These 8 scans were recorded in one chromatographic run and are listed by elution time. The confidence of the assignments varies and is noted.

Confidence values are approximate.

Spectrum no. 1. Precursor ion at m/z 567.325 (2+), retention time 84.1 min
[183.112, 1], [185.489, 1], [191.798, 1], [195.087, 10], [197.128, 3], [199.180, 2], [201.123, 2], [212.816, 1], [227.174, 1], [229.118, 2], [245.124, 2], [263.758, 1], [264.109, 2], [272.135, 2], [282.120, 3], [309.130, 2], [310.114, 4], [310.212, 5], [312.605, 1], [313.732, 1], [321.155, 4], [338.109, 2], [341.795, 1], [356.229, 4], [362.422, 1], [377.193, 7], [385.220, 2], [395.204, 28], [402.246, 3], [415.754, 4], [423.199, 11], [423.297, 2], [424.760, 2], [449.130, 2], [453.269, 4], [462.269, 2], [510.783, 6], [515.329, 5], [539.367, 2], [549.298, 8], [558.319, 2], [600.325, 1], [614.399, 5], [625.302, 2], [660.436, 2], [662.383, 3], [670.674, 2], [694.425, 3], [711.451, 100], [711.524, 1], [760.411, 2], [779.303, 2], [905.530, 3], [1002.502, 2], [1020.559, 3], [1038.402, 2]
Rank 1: IDGHPVLLNR (prob. 99%)
Fragment matches: 195.087 (internal GH), 197.128 (internal PV), 199.180 (internal LL-CO), 201.123 (a2+), 227.174 (internal LL), 229.118 (b2+), 272.135 (y2-NH3+), 310.114 (internal DGH), 310.212 (internal PVL), 356.229 (y6++), 385.220 (y3-NH3+), 395.204 (a4+), 402.246 (y3+), 423.199 (b4+), 423.297 (internal PVLL), 424.760 (y7++), 453.269 (y8++), 510.783 (y9++), 515.329 (y4+), 558.319 (p-H2O++), 614.399 (y5+), 694.425 (y6-NH3+), 711.451 (y6+), 905.530 (y8+), 1020.559 (y9+)

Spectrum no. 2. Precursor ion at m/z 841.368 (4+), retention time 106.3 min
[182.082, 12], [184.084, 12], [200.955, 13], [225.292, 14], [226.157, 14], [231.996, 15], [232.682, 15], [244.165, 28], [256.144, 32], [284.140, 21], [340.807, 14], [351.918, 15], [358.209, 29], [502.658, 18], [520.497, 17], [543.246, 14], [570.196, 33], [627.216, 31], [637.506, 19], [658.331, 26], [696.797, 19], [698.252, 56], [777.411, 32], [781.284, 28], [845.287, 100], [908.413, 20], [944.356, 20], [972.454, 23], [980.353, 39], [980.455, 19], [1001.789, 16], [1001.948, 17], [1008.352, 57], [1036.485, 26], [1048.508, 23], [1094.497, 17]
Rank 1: DN[Ammonia-loss]GYHGAM[Oxidation]YPWQTADDGREETPTIHYNPK (prob. 35%) / none of these (prob. 65%)
Fragment matches: 226.157 (y2-H2O+), 244.165 (y2+), 256.144 (internal PW-CO), 284.140 (internal PW), 358.209 (y3+), 570.196 (b5+), 627.216 (b6+), 658.331 (y5+), 698.252 (b7+), 781.284 (b8-CH4SO+), 845.287 (b8+), 944.356 (b9-CH4SO+), 972.454 (y17++), 980.353 (a9+), 1008.352 (b9+), 1036.485 (y18++)

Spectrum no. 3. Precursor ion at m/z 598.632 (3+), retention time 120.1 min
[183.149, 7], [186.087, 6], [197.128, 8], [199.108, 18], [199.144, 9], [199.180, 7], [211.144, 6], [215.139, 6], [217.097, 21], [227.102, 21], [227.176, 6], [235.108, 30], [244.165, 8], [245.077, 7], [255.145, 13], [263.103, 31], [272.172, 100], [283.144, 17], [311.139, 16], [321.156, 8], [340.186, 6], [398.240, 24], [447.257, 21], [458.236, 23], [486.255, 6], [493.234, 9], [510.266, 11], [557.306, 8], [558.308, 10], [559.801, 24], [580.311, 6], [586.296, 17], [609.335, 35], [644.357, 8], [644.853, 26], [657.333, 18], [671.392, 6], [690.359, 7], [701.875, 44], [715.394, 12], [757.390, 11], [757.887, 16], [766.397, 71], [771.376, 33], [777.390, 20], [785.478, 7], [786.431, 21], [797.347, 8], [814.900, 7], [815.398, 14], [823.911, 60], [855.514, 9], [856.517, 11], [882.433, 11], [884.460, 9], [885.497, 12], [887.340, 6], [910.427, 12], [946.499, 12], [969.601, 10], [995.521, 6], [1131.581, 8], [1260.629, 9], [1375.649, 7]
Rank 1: unidentified

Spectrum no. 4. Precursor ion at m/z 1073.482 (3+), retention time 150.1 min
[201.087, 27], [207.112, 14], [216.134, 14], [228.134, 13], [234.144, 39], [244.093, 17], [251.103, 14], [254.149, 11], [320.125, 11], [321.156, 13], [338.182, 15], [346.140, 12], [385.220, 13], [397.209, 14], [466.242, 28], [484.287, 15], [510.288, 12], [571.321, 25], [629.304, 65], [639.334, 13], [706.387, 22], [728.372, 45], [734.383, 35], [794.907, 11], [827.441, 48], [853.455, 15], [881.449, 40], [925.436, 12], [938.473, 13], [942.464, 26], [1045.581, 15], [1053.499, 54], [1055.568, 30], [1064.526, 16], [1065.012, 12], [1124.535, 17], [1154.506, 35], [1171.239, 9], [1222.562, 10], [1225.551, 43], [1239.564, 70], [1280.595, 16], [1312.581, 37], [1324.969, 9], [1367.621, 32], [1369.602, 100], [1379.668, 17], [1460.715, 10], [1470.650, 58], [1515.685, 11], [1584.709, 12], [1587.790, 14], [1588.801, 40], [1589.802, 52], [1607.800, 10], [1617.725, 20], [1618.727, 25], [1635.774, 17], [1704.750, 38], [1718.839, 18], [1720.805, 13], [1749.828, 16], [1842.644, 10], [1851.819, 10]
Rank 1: LRDVSYFGDADQFSFTGSAD[Dehydrated]DDVVYQYR (prob. 45%) / LRDVSYFGDADQFSFTGSADD[Dehydrated]DVVYQYR (prob. 45%) / none of these (prob. 10%)
Fragment matches, assuming the first: 244.093 (internal DQ), 251.103 (internal SY), 320.125 (internal FGD), 321.156 (y2-NH3+), 338.182 (y2+), 385.220 (b3+), 466.242 (y3+), 484.287 (b4+), 571.321 (b5+), 629.304 (y4+), 706.387 (a6+), 728.372 (y5+), 734.383 (b6+), 827.441 (y6+), 853.455 (a7+), 881.449 (b7+), 938.473 (b8+), 942.464 (y7+), 1053.499 (b9+), 1124.535 (b10+), 1154.506 (y9+), 1225.551 (y10+), 1239.564 (b11+), 1312.581 (y11+), 1367.621 (b12+), 1369.602 (y12+), 1470.650 (y13+), 1584.709 (b14-NH3+), 1617.725 (y14+), 1618.727 (y14+ iso1), 1704.750 (y15+), 1851.819 (y16+)

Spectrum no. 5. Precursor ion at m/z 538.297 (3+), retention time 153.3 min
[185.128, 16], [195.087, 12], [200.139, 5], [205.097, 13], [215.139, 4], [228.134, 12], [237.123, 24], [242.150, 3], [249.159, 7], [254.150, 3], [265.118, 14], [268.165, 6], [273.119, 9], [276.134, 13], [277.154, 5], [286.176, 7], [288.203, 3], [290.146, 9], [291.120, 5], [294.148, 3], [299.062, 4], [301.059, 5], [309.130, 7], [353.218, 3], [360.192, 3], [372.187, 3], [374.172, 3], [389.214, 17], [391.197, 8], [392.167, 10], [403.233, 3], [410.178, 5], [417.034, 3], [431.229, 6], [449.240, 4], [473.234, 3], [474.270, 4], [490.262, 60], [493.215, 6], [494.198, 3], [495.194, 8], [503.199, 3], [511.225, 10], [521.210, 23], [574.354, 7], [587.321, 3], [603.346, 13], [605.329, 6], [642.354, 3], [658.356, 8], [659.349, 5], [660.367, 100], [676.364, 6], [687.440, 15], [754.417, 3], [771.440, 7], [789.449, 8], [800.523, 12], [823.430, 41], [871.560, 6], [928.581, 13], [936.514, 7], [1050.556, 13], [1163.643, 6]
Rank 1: ALTYLNLYGITVDR selected as M+1 (prob. 99%)
Fragment matches: 185.128 (b2+), 200.139 (internal LN-CO), 215.139 (internal LT), 228.134 (internal LN), 237.123 (y4-NH3++), 249.159 (internal YL-CO), 265.118 (internal TY), 268.165 (b3-H2O+), 273.119 (y2-NH3+), 277.154 (internal YL), 286.176 (b3+), 290.146 (y2+), 372.187 (y3-NH3+), 389.214 (y3+), 391.197 (internal YLN), 431.229 (b4-H2O+), 449.240 (b4+), 473.234 (y4-NH3+), 490.262 (y4+), 603.346 (y5+), 642.354 (y6-H2O+), 658.356 (b6-H2O+), 660.367 (y6+), 676.364 (b6+), 771.440 (b7-H2O+), 789.449 (b7+), 823.430 (y7+), 936.514 (y8+), 1050.556 (y9+), 1163.643 (y10+)

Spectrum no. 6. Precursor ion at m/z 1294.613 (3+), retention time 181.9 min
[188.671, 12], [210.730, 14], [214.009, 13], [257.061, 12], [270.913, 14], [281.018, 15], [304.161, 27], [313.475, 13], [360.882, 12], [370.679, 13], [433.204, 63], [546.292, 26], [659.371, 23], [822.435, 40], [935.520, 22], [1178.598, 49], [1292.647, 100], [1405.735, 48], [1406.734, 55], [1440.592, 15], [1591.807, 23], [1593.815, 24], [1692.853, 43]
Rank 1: MAGTLDLDHPSDEIGDEEYVTWLNNELYLIEER selected as M+2 (prob. 90%)
Fragment matches: 304.161 (y2+), 433.204 (y3+), 546.292 (y4+), 659.371 (y5+), 822.435 (y6+), 935.520 (y7+), 1178.598 (y9+), 1292.647 (y10+), 1405.735 (y11+), 1406.734 (y11+ iso1), 1591.807 (y12+), 1692.853 (y13+)

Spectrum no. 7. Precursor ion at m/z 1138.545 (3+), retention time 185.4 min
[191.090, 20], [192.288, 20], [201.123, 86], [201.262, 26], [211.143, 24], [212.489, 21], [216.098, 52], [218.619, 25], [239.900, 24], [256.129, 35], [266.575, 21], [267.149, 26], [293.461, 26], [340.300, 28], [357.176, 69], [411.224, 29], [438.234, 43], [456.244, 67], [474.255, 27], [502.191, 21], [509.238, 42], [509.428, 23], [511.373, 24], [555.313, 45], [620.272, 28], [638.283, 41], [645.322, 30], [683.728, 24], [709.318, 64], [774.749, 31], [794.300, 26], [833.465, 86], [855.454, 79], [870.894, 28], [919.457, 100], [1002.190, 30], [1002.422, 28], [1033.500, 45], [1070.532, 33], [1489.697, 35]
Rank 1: TVSSVVSSFFATSQLSQFMDQTNPLAEM[Oxidation]TNK selected as M+2 (prob. 60%) / none of these (prob. 40%)
Fragment matches: 201.123 (b2+), 211.143 (internal PL), 216.098 (internal SQ), 357.176 (b4-H2O+), 411.224 (internal PLAE), 456.244 (b5-H2O+), 474.255 (b5+), 509.238 (y4+), 555.313 (b6-H2O+), 620.272 (y5-H2O+), 638.283 (y5+), 645.322 (y6-CH4SO+), 709.318 (y6+), 855.454 (y8-CH4SO+), 919.457 (y8+), 1033.500 (y9+)

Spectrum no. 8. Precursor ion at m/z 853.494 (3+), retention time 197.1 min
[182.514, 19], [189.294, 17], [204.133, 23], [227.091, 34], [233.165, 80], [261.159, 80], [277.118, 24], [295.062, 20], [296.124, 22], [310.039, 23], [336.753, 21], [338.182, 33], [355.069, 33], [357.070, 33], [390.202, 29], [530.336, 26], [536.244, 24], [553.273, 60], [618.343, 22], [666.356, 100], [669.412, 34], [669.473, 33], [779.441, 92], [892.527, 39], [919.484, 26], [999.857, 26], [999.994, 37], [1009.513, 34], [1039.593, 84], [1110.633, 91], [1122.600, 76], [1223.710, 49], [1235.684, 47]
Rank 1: KSPMFTIFGLLVLAFLLINTYR selected as M+1 (prob. 99%)
Fragment matches: 233.165 (internal IF-CO), 261.159 (internal IF), 338.182 (y2+), 536.244 (y4-NH3+), 553.273 (y4+), 618.343 (b11++), 666.356 (y5+), 779.441 (y6+), 892.527 (y7+), 1009.513 (b9+), 1039.593 (y8+), 1110.633 (y9+), 1122.600 (b10+), 1223.710 (y10+), 1235.684 (b11+)

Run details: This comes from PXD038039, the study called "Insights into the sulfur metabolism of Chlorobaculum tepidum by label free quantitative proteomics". The sample originates from Chlorobaculum tepidum TLS. The sample: material: whole cell lysate; time: 20 hours post incubation. Digestion: trypsin. Note that fragmentation was by HCD.